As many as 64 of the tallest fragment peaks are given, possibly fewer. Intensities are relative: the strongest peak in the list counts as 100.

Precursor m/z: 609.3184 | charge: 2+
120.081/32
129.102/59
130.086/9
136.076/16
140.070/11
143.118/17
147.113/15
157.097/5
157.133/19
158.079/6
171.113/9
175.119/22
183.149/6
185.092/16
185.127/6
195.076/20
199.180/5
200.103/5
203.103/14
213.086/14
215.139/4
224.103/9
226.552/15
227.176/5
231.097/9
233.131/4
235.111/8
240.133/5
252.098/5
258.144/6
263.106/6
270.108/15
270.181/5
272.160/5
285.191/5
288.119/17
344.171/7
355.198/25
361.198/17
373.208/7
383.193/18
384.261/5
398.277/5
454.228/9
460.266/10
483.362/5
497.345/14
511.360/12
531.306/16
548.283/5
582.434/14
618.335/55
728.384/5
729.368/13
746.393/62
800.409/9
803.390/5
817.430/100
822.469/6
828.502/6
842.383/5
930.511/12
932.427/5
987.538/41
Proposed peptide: ETGLAQSAVWR
Est. probability: 99%
Mods: none; Formula: C53H84N16O17; Precursor error: +1.8 ppm; Intensity explained: 58%; Cleavages seen: 9 of 10; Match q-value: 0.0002; Organism: Fervidobacterium pennivorans; Precursor neutral mass: 1216.622 Da
Marked peaks:
143.118: internal-GL-CO
157.133: internal-LA-CO
171.113: internal-GL
175.119: y1+
185.127: internal-LA
200.103: internal-AQ
203.103: a2+
213.086: b2-H2O+
231.097: b2+
240.133: internal-SAV-H2O
258.144: internal-SAV
270.108: b3-H2O+
272.160: internal-TGL
288.119: b3+
344.171: y2-NH3+
361.198: y2+
383.193: b4-H2O+
454.228: b5-H2O+
460.266: y3+
531.306: y4+
618.335: y5+
728.384: y6-H2O+
729.368: y6-NH3+
746.393: y6+
800.409: y7-NH3+
817.430: y7+
930.511: y8+
987.538: y9+

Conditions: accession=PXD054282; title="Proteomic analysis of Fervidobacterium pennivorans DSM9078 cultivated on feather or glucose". Taxon: Fervidobacterium pennivorans DSM 9078. Experimental condition: strain: DSM 9078; genome: CP003260. Proteins were proteolysed with trypsin. Instrument used: Orbitrap Exploris 480.